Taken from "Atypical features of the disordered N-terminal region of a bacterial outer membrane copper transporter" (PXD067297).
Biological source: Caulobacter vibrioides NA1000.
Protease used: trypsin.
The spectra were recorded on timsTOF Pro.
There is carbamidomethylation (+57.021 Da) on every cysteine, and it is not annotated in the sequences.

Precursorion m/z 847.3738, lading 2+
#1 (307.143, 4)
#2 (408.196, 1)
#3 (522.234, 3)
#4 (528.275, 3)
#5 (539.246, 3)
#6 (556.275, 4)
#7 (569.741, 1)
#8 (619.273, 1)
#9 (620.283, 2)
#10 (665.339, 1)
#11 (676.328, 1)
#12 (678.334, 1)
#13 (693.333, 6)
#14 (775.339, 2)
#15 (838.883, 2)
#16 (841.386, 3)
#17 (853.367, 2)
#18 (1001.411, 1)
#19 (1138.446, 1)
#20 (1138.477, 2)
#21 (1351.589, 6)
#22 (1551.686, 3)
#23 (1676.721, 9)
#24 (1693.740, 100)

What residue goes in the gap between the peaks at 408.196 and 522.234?
The separation is 114.038, consistent with asparagine (N) at residue mass 114.043.

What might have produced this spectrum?
  AAAENVHCYGVNTCK (99%)

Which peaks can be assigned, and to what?
parent: 1693.740
b7: 693.333
y11: 1351.589
y2: 307.143
b6: 556.275
a6: 528.275
b6-NH3: 539.246
y13: 1551.686
y4: 522.234
y7: 841.386
y9: 1138.477
b8: 853.367
y9^2: 569.741
y8: 1001.411
y10^2: 619.273
y3: 408.196
y6: 678.334
a7: 665.339

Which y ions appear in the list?
y2, y3, y4, y6, y7, y8, y9, y10, y11 and y13.